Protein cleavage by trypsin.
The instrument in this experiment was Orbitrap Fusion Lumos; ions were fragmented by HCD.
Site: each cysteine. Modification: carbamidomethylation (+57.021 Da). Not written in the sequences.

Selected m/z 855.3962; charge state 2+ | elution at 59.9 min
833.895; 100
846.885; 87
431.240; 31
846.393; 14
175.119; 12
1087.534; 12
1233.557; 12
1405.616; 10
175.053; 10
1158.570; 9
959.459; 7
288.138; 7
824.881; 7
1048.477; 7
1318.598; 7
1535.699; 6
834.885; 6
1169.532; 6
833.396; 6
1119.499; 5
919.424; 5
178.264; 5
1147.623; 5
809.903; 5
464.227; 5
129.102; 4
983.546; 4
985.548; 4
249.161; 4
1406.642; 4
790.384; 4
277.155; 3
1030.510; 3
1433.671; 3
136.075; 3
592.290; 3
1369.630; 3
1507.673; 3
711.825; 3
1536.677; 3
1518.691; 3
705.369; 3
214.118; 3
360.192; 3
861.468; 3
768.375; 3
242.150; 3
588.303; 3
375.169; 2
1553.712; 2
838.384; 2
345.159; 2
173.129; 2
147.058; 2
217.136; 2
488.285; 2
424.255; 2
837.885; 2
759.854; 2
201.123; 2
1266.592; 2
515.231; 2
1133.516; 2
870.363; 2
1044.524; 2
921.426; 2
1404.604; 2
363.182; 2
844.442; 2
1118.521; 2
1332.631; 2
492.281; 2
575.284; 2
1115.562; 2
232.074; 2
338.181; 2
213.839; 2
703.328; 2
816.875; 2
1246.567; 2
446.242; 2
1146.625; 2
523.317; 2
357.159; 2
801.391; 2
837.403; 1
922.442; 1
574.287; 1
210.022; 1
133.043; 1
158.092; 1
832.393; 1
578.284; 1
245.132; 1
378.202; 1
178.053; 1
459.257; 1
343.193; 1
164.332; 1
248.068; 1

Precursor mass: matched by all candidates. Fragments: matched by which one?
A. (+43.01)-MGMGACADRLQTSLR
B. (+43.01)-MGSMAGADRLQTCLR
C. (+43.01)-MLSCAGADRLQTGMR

Select C ((+43.01)-MLSCAGADRLQTGMR). Matching b and y ions: 5 for A, 5 for B and 16 for C.

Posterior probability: 90%
Fragment ions: 175.119 y1, 363.182 y3, 464.227 y4, 592.290 y5, 705.369 y6, 861.468 y7, 431.240 y7++, 588.303 y11++, 711.825 y13++, 768.375 y14++, 175.053 b1, 288.138 b2, 375.169 b3, 1118.521 b10, 1246.567 b11, 1535.699 b14, 158.092 y1-NH3, 844.442 y7-NH3, 959.459 y8-NH3, 1030.510 y9-NH3, 1087.534 y10-NH3, 1158.570 y11-NH3, 1318.598 y12-NH3, 1405.616 y13-NH3, 703.328 y13-NH3++, 1518.691 y14-NH3, 759.854 y14-NH3++, 357.159 b3-H2O, 147.058 a1, 1507.673 a14, 846.393 precursor-H2O++, 846.885 precursor-NH3++, 173.129 internal LS-CO, 201.123 internal LS, 232.074 internal CA, 242.150 internal LQ, 248.068 internal SC, 133.043 imm C(cam)